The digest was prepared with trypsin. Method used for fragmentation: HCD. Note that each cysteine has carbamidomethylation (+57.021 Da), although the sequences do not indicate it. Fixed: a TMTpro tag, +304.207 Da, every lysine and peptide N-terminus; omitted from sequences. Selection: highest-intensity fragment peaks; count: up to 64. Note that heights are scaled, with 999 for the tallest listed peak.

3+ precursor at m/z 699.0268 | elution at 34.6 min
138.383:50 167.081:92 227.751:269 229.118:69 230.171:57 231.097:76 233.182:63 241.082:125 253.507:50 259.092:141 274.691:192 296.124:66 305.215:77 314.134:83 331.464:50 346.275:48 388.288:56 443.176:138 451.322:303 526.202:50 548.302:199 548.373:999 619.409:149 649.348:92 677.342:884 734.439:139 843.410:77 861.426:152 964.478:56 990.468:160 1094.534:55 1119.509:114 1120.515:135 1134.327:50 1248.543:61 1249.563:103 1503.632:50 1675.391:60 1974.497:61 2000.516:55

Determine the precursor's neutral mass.
Mass (neutral) 2094.059 Da, computed as (m/z − 1.00728) × 3.

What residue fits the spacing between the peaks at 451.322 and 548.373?
The two peaks differ by 97.051; this matches proline (P), residue mass 97.053.

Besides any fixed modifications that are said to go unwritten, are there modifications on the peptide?
No, none to report.

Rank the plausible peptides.
NEEPSEEEIDAPK
Conf.: very high, 99%

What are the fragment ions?
ion	m/z
y(2)	548.373
b(3)	677.342
y(1)	451.322
b(2)	548.302
y(2)++	274.691
b(6)	990.468
b(5)	861.426
y(3)	619.409
internal-EE	259.092
y(4)	734.439
internal-EEPS	443.176
b(7) isotope	1120.515
internal-EE-H2O	241.082
b(7)	1119.509
a(3)	649.348
internal-EPS	314.134
b(5)-H2O	843.410
intact tag	305.215
internal-EE-CO	231.097
internal-ID	229.118
internal-EPS-H2O	296.124
b(8)	1248.543

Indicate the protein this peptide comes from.
Nucleolar RNA helicase 2 (DDX21, Q9NR30), residues 117 to 129.

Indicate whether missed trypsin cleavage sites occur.
Zero missed sites.